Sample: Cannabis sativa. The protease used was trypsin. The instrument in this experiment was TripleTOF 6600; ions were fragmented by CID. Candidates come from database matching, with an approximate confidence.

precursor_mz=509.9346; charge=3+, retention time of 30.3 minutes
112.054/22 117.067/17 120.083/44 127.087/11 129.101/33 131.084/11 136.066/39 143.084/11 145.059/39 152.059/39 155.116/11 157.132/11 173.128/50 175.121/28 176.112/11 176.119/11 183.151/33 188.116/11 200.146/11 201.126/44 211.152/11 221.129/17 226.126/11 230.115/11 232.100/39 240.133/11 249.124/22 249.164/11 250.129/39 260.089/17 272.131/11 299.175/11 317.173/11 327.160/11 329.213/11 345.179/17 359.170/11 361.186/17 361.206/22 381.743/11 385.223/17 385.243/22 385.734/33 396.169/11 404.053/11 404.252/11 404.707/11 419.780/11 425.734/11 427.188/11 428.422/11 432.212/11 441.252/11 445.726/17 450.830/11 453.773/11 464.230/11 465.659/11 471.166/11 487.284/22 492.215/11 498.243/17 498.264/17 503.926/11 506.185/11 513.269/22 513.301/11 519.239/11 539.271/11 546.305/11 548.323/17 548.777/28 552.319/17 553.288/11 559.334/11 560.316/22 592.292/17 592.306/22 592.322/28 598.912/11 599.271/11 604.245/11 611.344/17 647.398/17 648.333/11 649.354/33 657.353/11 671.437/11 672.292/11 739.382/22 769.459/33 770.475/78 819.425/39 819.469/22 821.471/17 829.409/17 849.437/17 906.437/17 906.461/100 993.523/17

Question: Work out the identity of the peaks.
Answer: y1 (175.12) | y2 (361.21) | y3 (498.26) | y4 (611.34) | y5 (739.38) | y8 2+ (513.27) | y9 2+ (548.78) | y10 2+ (592.31) | b2 (145.06) | b3 (232.10) | b4 (345.18) | b5 (432.21) | y6-NH3 2+ (425.73) | b4-H2O (327.16) | a2 (117.07) | precursor-H2O 3+ (503.93)

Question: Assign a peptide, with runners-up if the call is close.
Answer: SGSLSAASQQIHWR, 99%

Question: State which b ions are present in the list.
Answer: b2, b3, b4 and b5.

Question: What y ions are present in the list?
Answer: y1, y2, y3, y4, y5, y8, y9 and y10.

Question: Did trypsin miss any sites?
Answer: Zero.

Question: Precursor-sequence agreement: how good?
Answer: Error +15.0 ppm vs. calculated m/z 509.9269.